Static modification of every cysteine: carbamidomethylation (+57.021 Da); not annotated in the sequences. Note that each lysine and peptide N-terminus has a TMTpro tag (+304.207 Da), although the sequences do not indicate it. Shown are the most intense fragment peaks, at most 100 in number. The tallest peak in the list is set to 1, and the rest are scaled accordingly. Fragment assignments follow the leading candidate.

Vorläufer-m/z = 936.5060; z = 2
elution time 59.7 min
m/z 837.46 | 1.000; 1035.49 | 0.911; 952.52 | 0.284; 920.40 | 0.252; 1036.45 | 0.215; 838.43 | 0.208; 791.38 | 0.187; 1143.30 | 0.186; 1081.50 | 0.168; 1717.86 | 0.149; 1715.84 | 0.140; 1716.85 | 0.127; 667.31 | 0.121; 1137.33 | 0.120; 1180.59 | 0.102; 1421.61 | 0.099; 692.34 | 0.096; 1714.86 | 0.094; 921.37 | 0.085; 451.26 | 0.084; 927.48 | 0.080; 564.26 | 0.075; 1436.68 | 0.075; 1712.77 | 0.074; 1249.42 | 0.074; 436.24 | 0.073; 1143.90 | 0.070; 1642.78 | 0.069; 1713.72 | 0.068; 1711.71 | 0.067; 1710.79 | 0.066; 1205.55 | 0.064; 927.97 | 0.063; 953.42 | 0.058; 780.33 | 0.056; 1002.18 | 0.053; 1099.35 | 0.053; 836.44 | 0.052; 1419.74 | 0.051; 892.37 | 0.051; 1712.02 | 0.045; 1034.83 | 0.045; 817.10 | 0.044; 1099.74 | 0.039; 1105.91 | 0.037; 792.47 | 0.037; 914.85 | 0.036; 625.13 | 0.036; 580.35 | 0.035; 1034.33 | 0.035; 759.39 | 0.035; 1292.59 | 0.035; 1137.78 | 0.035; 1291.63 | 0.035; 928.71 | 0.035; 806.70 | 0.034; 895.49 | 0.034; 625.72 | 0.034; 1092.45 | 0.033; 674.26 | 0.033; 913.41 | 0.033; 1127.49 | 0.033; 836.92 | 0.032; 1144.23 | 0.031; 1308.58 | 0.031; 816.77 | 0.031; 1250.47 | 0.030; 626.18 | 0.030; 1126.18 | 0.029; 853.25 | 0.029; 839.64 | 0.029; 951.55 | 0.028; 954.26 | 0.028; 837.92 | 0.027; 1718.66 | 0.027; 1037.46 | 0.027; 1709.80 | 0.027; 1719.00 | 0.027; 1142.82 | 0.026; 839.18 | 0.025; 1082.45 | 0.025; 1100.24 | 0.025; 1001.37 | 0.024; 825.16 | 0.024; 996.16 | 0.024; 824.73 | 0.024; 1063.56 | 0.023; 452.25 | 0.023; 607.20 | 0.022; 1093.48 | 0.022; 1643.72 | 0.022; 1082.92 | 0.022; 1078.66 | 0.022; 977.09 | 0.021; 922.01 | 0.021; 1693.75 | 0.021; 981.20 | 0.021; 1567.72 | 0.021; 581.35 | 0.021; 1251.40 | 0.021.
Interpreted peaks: 436.24 b1+ | 451.26 y1+ | 452.25 y1+ isotope | 564.26 b2+ | 580.35 y2+ | 667.31 y3+ | 674.26 b3-H2O+ | 692.34 b3+ | 780.33 y4+ | 791.38 b4+ | 792.47 b4+ isotope | 837.46 y5+ | 920.40 b5+ | 921.37 b5+ isotope | 927.48 precursor-H2O++ | 952.52 y6+ | 953.42 y6+ isotope | 1035.49 b6+ | 1036.45 b6+ isotope | 1063.56 y7-H2O+ | 1081.50 y7+ | 1082.45 y7+ isotope | 1092.45 b7+ | 1093.48 b7+ isotope | 1180.59 y8+ | 1205.55 b8+ | 1291.63 y9-NH3+ | 1292.59 b9+ | 1308.58 y9+ | 1419.74 y10-NH3+ | 1421.61 b10+ | 1436.68 y10+
Peptide call: MQQVEN(+0.98)GLSEK
Conf.: high, 99%
Modified residues: deamidation on N6
Molecular formula: C67[13C]14H136N16[15N]4O27S
Calculated mass: 1870.9956 Da
Cleavages seen: 10 of 10

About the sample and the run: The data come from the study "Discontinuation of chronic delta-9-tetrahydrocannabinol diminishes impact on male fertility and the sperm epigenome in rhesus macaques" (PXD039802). Sampled organism(s): Macaca mulatta. Experimental condition: run type: fraction series; material: seminal fluid; mixed conditions: pre-THC, moderate THC, heavy THC and post-discontinuation samples plus pooled reference. Digestion: trypsin. The mass spectrometer was Orbitrap Fusion. Fragment m/z values are accurate only to about 0.5.